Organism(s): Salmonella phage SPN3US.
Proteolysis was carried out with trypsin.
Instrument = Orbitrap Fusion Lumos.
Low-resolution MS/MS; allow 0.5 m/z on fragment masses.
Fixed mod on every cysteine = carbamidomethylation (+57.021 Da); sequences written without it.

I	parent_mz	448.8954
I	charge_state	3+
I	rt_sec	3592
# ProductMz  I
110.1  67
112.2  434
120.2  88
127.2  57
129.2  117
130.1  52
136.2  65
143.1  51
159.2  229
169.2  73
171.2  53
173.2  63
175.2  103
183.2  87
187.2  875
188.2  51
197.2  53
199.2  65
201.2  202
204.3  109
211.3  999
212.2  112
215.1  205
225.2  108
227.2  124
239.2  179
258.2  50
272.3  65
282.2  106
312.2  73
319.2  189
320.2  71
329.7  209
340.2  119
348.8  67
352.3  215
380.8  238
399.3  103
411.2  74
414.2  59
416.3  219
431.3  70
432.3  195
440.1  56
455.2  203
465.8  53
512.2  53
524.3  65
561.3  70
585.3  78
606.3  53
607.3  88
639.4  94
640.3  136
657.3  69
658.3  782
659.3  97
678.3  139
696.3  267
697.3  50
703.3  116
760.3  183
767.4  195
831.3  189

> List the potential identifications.
DVLSVAGPFM[Oxidation]HR
Certainty: 0.99

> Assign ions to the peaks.
110.1: H immonium, 120.2: F immonium, 175.2: y1, 187.2: a2, 215.1: b2, 312.2: y2, 352.3: y5^2+, 380.8: y6^2+, 416.3: y7^2+, 465.8: y8^2+, 585.3: b6, 703.3: y5, 760.3: y6, 831.3: y7

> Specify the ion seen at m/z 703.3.
That peak, m/z 703.3, is y5: the last 5 residues (PFMHR), charge 1+.

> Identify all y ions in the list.
y1, y2, y5, y6, y7 and y8.

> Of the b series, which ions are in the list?
b2 and b6.